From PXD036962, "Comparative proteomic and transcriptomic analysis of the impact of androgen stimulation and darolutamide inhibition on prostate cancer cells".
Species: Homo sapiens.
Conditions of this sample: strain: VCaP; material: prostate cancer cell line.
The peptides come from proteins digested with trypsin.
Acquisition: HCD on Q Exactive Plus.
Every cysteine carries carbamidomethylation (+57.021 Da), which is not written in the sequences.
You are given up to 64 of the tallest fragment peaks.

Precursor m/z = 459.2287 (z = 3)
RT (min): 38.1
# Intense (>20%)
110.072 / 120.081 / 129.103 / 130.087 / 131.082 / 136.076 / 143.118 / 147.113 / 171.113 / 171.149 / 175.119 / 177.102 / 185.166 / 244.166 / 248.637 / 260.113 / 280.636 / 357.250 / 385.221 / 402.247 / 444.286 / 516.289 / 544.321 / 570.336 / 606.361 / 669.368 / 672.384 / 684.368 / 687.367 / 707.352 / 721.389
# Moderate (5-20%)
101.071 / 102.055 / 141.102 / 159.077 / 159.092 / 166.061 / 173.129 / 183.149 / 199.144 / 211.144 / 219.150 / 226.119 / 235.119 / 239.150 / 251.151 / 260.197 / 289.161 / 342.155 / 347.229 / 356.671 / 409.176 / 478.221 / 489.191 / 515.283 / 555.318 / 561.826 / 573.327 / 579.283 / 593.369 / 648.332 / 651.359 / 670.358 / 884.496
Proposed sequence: GFHM(+15.99)VTNESPLK [confident]
PTMs: oxidation on M4
Chemical formula: C60H94N16O19S
Calculated mass: 1374.6602 Da
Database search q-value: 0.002
Source protein: Ubiquitin-protein ligase E3A (UBE3A, Q05086)
Location: 736-747
Protein's organism: Homo sapiens
Order not shown by the fragments: G1-H3, V5-T6
Peak identities:
- imm(E), 102.055
- imm(H), 110.072
- imm(F), 120.081
- y1-H2O+, 129.103
- y1-NH3+, 130.087
- y1+, 147.113
- a2+, 177.102
- y2+, 260.197
- b3+, 342.155
- y3+, 357.250
- y4+, 444.286
- b4+, 489.191
- y5-H2O+, 555.318
- y5+, 573.327
- y6+, 687.367